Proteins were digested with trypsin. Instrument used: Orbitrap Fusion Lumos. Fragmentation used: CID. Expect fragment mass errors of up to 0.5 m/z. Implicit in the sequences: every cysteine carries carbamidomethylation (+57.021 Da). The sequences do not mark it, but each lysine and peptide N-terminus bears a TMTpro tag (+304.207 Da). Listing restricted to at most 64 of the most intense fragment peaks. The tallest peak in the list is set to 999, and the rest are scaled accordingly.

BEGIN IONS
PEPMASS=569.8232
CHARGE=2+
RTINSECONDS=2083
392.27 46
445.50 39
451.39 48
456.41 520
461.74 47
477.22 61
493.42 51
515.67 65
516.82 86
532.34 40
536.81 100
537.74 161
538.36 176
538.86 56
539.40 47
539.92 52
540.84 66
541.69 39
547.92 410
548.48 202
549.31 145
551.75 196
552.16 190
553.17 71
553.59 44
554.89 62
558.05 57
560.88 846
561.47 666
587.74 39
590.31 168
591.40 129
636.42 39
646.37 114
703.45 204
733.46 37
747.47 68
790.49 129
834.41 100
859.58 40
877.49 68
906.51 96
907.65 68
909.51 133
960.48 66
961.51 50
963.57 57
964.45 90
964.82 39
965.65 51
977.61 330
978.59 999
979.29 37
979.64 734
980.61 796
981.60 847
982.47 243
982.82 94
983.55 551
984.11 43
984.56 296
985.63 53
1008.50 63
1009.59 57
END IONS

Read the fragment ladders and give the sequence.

The precursor at m/z 569.8232 with charge 2+ has a neutral mass of 1137.632 Da.

y ions read from the C-terminal end; the starting point is water plus a proton (19.018):
y(n) 549.31: +530.29 = an unread stretch
y(n) 646.37: +97.06 = P
y(n) 747.47: +101.10 = T
Delta mass, final y ion to intact peptide (MH+): 391.17 = S with the terminal +304.21

b ions: N-terminus first, starting mass one proton (1.007):
b1 392.27: +391.26 = S with the terminal +304.21
b2 493.42: +101.15 = T
b3 590.31: +96.89 = P
b4 703.45: +113.14 = L/I
b5 790.49: +87.04 = S
b6 877.49: +87.00 = S
b7 964.45: +86.96 = S
Gap between the last b ion and the whole peptide (MH+, less water): 156.18 = R

The peptide STPISSSR is the match, with a theoretical mass of 1137.631 Da. The masses do not tell L from I, so that choice is not read from the ladders.

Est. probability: 0.99
Ion assignments: precursor-H2O²⁺ at 560.88; b4 at 703.45; b3 at 590.31; y5 at 549.31; b5 at 790.49; y6 at 646.37; b7 at 964.45; y7 at 747.47; b6 at 877.49; b2 at 493.42; b1 at 392.27; y5-NH3 at 532.34; b6-H2O at 859.58